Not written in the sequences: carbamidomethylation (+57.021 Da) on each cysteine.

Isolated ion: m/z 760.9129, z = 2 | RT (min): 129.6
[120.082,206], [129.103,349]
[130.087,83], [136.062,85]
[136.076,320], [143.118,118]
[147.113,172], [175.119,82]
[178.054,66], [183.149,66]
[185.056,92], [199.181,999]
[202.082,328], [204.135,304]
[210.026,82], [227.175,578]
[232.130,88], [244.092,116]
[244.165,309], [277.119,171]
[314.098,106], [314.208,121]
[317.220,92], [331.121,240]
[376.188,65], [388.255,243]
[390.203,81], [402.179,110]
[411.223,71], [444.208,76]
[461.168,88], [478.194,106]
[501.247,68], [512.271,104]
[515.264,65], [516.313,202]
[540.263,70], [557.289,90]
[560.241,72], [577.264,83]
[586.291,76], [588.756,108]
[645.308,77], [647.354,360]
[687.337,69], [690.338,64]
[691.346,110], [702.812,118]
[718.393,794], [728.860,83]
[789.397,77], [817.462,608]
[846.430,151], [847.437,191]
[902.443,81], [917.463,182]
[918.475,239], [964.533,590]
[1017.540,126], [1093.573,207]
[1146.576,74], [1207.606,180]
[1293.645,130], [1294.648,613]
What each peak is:
mz,ion
147.113,y1 +K
204.135,y2 +G
317.220,y3 +L
388.255,y4 +A
516.313,y5 +Q
647.354,y6 +M
718.393,y7 +A
817.462,y8 +V
964.533,y9 +F
1093.573,y10 +E
1207.606,y11 +N
1294.648,y12 +S
227.175,b2 +LL
314.208,b3 +S
557.289,b5 +NE
129.103,y1-H2O
130.087,y1-NH3
411.223,b4-NH3
540.263,b5-NH3
687.337,b6-NH3
199.181,a2
202.082,SN internal
244.092,NE internal
277.119,EF internal
376.188,EFV internal
402.179,AMQA internal
444.208,LSNE internal
478.194,SNEF internal
120.082,Imm-F
Putative IDs:
  LLSNEFVAMQALGK	almost certain, 99%
Molecular formula: C68H113N17O20S | Intensity explained: 66% | Bond coverage: 12 of 13 | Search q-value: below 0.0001 | Observed mass: 1519.811 Da

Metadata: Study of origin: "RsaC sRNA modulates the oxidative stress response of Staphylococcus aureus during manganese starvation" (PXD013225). The material is from Staphylococcus aureus. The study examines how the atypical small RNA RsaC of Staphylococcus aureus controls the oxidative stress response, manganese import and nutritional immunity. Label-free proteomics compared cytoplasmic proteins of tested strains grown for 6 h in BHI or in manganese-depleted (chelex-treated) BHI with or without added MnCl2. Recorded for this sample: material: cytoplasmic proteins; method: label-free nanoLC-MS/MS. The proteins underwent trypsin digestion.